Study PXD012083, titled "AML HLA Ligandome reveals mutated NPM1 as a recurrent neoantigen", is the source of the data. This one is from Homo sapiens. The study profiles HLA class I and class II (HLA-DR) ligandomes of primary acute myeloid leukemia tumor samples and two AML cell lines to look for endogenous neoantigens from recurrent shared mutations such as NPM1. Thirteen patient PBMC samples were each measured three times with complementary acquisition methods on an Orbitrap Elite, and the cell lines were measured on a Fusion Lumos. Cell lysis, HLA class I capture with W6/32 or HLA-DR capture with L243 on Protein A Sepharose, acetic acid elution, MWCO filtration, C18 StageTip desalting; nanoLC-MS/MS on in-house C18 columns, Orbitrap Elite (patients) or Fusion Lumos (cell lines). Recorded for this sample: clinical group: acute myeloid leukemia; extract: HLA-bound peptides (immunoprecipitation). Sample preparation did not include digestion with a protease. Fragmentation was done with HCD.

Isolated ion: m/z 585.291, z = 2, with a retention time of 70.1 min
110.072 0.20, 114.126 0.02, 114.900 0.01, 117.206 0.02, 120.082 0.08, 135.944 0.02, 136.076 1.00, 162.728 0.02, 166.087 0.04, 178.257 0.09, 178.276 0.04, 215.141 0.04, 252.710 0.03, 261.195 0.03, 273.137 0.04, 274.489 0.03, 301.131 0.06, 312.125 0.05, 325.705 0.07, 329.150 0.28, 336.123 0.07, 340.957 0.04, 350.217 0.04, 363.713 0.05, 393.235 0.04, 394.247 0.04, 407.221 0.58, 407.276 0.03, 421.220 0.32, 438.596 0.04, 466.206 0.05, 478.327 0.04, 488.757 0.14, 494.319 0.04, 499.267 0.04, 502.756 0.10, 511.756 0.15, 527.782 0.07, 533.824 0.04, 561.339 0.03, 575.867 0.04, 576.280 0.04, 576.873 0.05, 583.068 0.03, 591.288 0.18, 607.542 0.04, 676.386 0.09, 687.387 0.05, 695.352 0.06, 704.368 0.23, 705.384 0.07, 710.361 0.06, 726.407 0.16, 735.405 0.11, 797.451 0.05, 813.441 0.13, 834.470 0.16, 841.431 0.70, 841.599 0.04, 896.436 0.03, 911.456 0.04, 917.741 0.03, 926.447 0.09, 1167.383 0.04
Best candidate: DGYVRIHYF (0.99)
Share of listed intensity explained: 59%; Bond coverage: 8 of 8; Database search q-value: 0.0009; Order taken from the database: none
Labelled peaks:
110.072 0.20 "Imm-H", 114.126 0.02 "?", 114.900 0.01 "?", 117.206 0.02 "?", 120.082 0.08 "Imm-F", 135.944 0.02 "?", 136.076 1.00 "Imm-Y", 162.728 0.02 "?", 166.087 0.04 "y1", 178.257 0.09 "?", 178.276 0.04 "?", 215.141 0.04 "?", 252.710 0.03 "?", 261.195 0.03 "?", 273.137 0.04 "internal-HY-CO", 274.489 0.03 "?", 301.131 0.06 "internal-HY", 312.125 0.05 "?", 325.705 0.07 "?", 329.150 0.28 "y2", 336.123 0.07 "b3", 340.957 0.04 "?", 350.217 0.04 "?", 363.713 0.05 "?", 393.235 0.04 "?", 394.247 0.04 "?", 407.221 0.58 "?", 407.276 0.03 "?", 421.220 0.32 "b7++", 438.596 0.04 "?", 466.206 0.05 "y3", 478.327 0.04 "?", 488.757 0.14 "?", 494.319 0.04 "?", 499.267 0.04 "y7++", 502.756 0.10 "b8++", 511.756 0.15 "?", 527.782 0.07 "y8++", 533.824 0.04 "?", 561.339 0.03 "?", 575.867 0.04 "?", 576.280 0.04 "precursor-H2O++", 576.873 0.05 "?", 583.068 0.03 "?", 591.288 0.18 "b5", 607.542 0.04 "?", 676.386 0.09 "?", 687.387 0.05 "?", 695.352 0.06 "?", 704.368 0.23 "b6", 705.384 0.07 "?", 710.361 0.06 "?", 726.407 0.16 "?", 735.405 0.11 "y5", 797.451 0.05 "?", 813.441 0.13 "a7", 834.470 0.16 "y6", 841.431 0.70 "b7", 841.599 0.04 "?", 896.436 0.03 "?", 911.456 0.04 "?", 917.741 0.03 "?", 926.447 0.09 "?", 1167.383 0.04 "?"